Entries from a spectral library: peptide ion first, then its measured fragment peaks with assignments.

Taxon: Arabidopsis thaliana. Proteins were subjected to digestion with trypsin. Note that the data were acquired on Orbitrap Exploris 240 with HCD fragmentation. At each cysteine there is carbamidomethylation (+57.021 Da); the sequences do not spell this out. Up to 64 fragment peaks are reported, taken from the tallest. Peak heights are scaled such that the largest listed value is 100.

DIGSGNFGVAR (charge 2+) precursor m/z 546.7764
110.071 5
117.066 1 internal GS-CO
120.081 12 immonium F
129.102 9
130.086 3
136.076 12
141.102 3
143.118 5 internal IG-CO
145.061 3 internal GS
147.113 6
155.082 2
156.103 4
157.134 2
169.134 6
171.059 2
171.113 4 internal IG
172.072 2 internal GN
175.120 12 y1
183.077 2
183.113 5
183.150 3
185.129 2
185.166 4
186.088 2
187.109 1
187.145 2
197.129 4
199.181 4
200.104 2
200.139 2
201.124 100 a2
207.114 2
211.144 2
213.159 2
215.140 2
226.596 4
227.176 2
229.093 2
229.119 13 b2
233.165 2
246.156 5 y2
284.199 2
286.146 4
301.188 9
402.247 9 y4
423.715 2 y9-H2O++
485.283 4
497.282 2
501.249 7
549.317 5 y5
600.311 3
663.362 3 y6
672.362 4
694.343 2
703.349 2 y7-NH3
720.381 12 y7
766.386 2
807.414 10 y8
846.429 4 y9-H2O
847.406 4
864.219 2
864.437 62 y9
879.426 2
892.518 2
Estimated probability: 99%

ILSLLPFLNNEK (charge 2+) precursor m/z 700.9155
110.071 16
120.081 100 immonium F
127.087 9
129.103 38 y1-H2O
130.087 12 y1-NH3
133.062 7
136.076 53
143.119 11
147.113 25 y1
155.082 8
157.134 8
159.093 8
169.098 9
169.134 8
173.129 15 internal LS-CO
175.119 21
183.150 16 internal LP-CO
185.165 19
187.145 9
189.088 12
197.130 8
199.181 45 a2
200.140 9 internal LN-CO
201.124 25 internal LS
204.136 16
211.145 10 internal LP
212.106 7
213.161 10
215.140 8
217.081 18
217.136 7 internal PF-CO
226.577 12
227.104 15
227.176 31 b2
228.135 8 internal LN
229.120 9
235.108 16
245.130 9 internal PF
263.105 7
296.198 40 b3-H2O
298.142 10
307.169 9
314.209 43 b3
326.175 7
374.241 7
399.296 7 a4
409.281 17 b4-H2O
427.294 17 b4
461.205 8
504.242 7 y4
571.251 18
618.364 14
686.892 8
714.374 7
779.413 9
830.529 10
844.428 11 y7-NH3
860.466 29
861.453 75 y7
974.541 14 y8
1004.496 7
1039.558 7
1174.632 16
1175.659 8
Estimated probability: 99%